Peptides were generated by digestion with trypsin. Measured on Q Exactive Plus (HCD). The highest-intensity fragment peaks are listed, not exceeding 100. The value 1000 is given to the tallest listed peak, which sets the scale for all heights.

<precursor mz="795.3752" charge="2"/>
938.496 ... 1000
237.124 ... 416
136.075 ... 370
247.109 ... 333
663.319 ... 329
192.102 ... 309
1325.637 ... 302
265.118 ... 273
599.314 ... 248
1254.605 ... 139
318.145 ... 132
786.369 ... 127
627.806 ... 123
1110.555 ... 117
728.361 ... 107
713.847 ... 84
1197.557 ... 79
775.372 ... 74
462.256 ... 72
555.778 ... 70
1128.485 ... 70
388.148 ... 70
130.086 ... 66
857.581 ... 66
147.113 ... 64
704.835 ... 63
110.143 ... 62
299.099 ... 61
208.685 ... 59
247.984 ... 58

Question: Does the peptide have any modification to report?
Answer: Negative.

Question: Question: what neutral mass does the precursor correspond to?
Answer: The expression (m/z − 1.00728) × 2 evaluates to 1588.736 Da.

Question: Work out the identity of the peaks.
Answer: y1-NH3 130.086, immonium Y 136.075, y1 147.113, a2 237.124, b2-H2O 247.109, b2 265.118, b3-H2O 318.145, y4 462.256, y10^2 555.778, y5 599.314, y12^2 627.806, y13^2 663.319, y14-H2O^2 704.835, y14^2 713.847, y6 728.361, precursor-H2O^2 786.369, y8 938.496, y10 1110.555, b11 1128.485, y11 1197.557, y12 1254.605, y13 1325.637

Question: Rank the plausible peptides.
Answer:
1. YTAGSGDPLEHESVK, near certain, 99%

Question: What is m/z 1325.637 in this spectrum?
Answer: m/z 1325.637 is identified as y13, representing the last 13 residues (AGSGDPLEHESVK), charge 1+.

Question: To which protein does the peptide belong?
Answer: Phosphoglucosamine mutase (glmM, Q8X9L2, Escherichia coli), residues 378 to 392.

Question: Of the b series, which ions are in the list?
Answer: b2 and b11.

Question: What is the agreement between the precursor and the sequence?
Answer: Using the theoretical m/z of 795.3757, one obtains an error of -0.7 ppm.